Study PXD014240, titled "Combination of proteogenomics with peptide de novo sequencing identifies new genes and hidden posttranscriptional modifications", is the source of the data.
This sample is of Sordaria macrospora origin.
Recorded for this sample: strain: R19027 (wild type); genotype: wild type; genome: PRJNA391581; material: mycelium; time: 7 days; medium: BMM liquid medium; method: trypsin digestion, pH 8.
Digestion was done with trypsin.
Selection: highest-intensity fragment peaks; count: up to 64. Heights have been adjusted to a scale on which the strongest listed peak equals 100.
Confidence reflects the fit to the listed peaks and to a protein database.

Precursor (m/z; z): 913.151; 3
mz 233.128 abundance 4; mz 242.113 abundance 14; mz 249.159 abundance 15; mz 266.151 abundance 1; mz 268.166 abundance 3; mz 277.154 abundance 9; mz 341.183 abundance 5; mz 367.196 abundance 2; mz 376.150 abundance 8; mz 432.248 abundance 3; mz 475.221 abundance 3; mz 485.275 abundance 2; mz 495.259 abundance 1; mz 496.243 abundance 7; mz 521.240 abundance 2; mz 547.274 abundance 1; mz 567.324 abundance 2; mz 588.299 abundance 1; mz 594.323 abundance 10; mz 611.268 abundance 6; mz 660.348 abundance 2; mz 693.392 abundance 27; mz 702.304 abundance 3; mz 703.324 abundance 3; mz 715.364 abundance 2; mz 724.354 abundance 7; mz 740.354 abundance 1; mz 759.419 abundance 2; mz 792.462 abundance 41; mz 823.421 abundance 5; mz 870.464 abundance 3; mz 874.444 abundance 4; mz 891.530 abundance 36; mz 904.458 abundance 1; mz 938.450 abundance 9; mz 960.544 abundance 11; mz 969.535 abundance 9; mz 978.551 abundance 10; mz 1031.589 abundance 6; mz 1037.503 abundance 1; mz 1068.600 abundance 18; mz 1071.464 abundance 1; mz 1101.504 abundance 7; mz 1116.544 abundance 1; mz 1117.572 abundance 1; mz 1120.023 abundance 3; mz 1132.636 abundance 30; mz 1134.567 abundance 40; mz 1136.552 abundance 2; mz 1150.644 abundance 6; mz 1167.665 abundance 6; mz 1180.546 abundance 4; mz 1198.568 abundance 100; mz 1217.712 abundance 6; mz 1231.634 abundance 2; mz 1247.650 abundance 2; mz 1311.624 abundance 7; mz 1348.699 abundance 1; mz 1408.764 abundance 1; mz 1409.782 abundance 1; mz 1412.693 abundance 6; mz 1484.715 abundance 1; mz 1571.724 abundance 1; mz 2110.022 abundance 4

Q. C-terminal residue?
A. Lysine, i.e. K.

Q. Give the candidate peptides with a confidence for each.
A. YLPPATQVVVVSATLPYDVLDM(ox)TTK - 0.99

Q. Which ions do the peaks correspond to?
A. a(2) (249.159) | int. PPA (266.151) | b(2) (277.154) | int. PPAT (367.196) | int. PYD (376.150) | int. PYDV (475.221) | y(4) (496.243) | y(5)-CH4SO (547.274) | int. PYDVL (588.299) | int. PPATQV (594.323) | y(5) (611.268) | int. PYDVLD (703.324) | y(6) (724.354) | y(7)-CH4SO (759.419) | y(7) (823.421) | b(8) (870.464) | y(8)-CH4SO (874.444) | y(8) (938.450) | b(9) (969.535) | b(10) (1068.600) | y(9) (1101.504) | y(10)-CH4SO (1134.567) | b(11)-NH3 (1150.644) | b(11) (1167.665) | y(10)-H2O (1180.546) | y(10) (1198.568) | y(11)-CH4SO (1247.650) | y(12)-CH4SO (1348.699) | b(14)-H2O (1408.764) | b(14)-NH3 (1409.782) | y(12) (1412.693)

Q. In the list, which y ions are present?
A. y4, y5, y6, y7, y8, y9, y10 and y12.

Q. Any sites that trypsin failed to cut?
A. No missed cleavages.